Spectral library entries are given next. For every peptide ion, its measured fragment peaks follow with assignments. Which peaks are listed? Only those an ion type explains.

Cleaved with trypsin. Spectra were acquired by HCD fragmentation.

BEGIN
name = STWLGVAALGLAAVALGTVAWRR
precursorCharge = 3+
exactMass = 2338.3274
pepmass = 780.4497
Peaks
161.091(3%) a2+
171.076(4%) b2-H2O+
171.112(5%) internal-LG
173.128(7%) internal-TV-CO
175.119(13%) y1+
185.128(4%) internal-AL
189.087(5%) b2+
201.123(5%) internal-TV
228.134(9%) internal-GVA
242.149(8%) internal-VAA
272.175(15%) internal-WL-CO
288.133(4%) internal-TW
299.171(6%) internal-GVAA
300.171(7%) internal-WL
313.187(7%) internal-AALG
357.154(37%) b3-H2O+
357.192(4%) internal-WLG
375.165(15%) b3+
527.257(4%) b5-H2O+
635.871(3%) y12++
692.420(4%) y13++
720.924(20%) y14++
777.468(13%) y15++
812.984(25%) y16++
828.452(6%) y7-NH3+
845.476(4%) y7+
848.504(48%) y17++
898.038(18%) y18++
926.548(100%) y19++
983.090(31%) y20++
1012.565(7%) y9-NH3+
1029.592(4%) y9+
1076.133(7%) y21++
1111.633(4%) y10-NH3+
1182.668(5%) y11-NH3+
1199.703(3%) y11+
1253.714(5%) y12-NH3+
1270.744(3%) y12+
1423.825(4%) y14-NH3+
END
Assignment confidence: very high, 99%